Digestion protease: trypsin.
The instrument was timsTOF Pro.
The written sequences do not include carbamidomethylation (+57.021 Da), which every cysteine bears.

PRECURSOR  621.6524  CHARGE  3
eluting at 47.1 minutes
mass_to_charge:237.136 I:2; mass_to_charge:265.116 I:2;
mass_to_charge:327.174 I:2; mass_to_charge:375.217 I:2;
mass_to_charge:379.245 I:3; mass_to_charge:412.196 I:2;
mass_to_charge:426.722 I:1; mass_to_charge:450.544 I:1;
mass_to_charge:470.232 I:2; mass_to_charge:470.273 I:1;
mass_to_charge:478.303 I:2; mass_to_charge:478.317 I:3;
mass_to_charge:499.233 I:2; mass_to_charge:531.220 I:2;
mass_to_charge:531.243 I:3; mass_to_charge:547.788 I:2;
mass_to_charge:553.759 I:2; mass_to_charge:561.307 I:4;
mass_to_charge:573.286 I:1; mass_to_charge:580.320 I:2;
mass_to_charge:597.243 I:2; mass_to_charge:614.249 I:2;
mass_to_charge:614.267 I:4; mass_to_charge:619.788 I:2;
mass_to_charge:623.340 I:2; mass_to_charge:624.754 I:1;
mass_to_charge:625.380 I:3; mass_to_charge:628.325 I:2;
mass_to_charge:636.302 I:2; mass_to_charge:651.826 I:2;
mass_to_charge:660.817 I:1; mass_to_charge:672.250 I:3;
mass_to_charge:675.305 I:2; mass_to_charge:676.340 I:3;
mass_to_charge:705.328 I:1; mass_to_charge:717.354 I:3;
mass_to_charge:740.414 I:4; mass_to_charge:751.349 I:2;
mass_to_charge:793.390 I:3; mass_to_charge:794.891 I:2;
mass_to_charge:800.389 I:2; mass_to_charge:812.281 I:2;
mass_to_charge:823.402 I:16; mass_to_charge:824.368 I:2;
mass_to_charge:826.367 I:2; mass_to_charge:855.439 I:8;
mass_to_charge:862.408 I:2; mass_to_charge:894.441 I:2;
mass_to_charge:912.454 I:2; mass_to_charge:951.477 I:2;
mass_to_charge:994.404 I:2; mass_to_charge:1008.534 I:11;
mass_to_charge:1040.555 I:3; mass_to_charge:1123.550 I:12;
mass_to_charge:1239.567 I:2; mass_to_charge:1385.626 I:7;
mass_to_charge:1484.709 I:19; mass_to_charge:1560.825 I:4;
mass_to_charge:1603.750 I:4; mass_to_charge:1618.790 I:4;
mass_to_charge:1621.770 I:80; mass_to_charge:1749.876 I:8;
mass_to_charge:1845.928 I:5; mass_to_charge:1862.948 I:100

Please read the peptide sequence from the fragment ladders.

The precursor ion (m/z 621.6524, charge 3+) has a neutral mass of 1861.935 Da.

y series, read from the C-terminus, beginning at water plus a proton (19.018):
y 561.307: +542.289 = residues left unassigned
y 676.340: +115.033 = D
y 823.402: +147.062 = F
y 951.477: +128.075 = K
y 1385.626: +434.149 = residues left unassigned
y 1484.709: +99.083 = V
y 1621.770: +137.061 = H
y 1749.876: +128.106 = K
The whole peptide (MH+) lies 113.07 above the last y ion, matching L/I

b series from the N-terminal end, starting value H+ (1.007):
b 379.245: +378.238 = residues left unassigned
b 478.317: +99.072 = V
b 625.380: +147.063 = F
b 740.414: +115.034 = D
b 855.439: +115.025 = D
b 912.454: +57.015 = G
b 1040.555: +128.101 = K

Sequence with mass gaps: LKHVFDDGKFD(542.289 Da). L is written for L/I.

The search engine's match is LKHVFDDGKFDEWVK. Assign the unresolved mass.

542.289 = EWVK (calculated 542.285)
Total: 1861.936 Da calculated, 1861.935 Da from the precursor.

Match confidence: confident, 99%
Marked peaks: 237.136 is HV internal | 379.245 is b3 | 412.196 is y6²⁺ | 478.317 is b4 | 499.233 is HVFD internal | 553.759 is y9-NH3²⁺ | 561.307 is y4 | 619.788 is y10²⁺ | 625.380 is b5 | 651.826 is b11²⁺ | 676.340 is y5 | 740.414 is b6 | 800.389 is b13-H2O²⁺ | 823.402 is y6 | 855.439 is b7 | 894.441 is b8-H2O | 912.454 is b8 | 951.477 is y7 | 1008.534 is y8 | 1040.555 is b9 | 1123.550 is y9 | 1385.626 is y11 | 1484.709 is y12 | 1603.750 is y13-H2O | 1621.770 is y13 | 1749.876 is y14 | 1862.948 is prec